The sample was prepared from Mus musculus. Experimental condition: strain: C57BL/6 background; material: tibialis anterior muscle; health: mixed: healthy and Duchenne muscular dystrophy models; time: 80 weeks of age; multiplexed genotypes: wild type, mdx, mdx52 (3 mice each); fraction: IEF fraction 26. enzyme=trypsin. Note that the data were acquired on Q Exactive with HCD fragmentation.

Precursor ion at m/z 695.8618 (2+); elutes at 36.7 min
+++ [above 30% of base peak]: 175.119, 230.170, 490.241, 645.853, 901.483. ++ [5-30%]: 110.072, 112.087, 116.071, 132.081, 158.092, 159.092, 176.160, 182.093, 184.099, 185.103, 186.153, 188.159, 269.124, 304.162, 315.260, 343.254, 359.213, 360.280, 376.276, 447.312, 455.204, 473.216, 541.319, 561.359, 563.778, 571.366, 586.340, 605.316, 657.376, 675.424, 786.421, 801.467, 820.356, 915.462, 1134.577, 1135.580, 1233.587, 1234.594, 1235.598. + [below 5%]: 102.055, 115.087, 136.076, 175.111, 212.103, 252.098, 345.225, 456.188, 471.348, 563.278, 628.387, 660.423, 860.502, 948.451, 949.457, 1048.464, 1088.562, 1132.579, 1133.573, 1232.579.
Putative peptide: (+229.16)-LK(+100.02)GSADWER [probable]
Calculated mass: 1389.7091 Da
Precursor mass error: -0.1 ppm
Matched intensity: 53%
Bond coverage: 6 of 8
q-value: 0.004
Source protein: Titin (Ttn, A2ASS6)
Position in protein: 19930-19938
Neutral mass: 1389.709 Da
Fragment annotation: 175.119 [y1]; 304.162 [y2]; 490.241 [y3]; 820.356 [y7]; 1048.464 [y8]; 343.254 [b1]; 571.366 [b2]; 628.387 [b3]; 901.483 [b6]; 158.092 [y1-NH3]; 473.216 [y3-NH3]; 315.260 [a1]; 102.055 [Imm-E]; 112.087 [Imm-R-NH3]; 159.092 [Imm-W]; 230.170 [cleaved tag]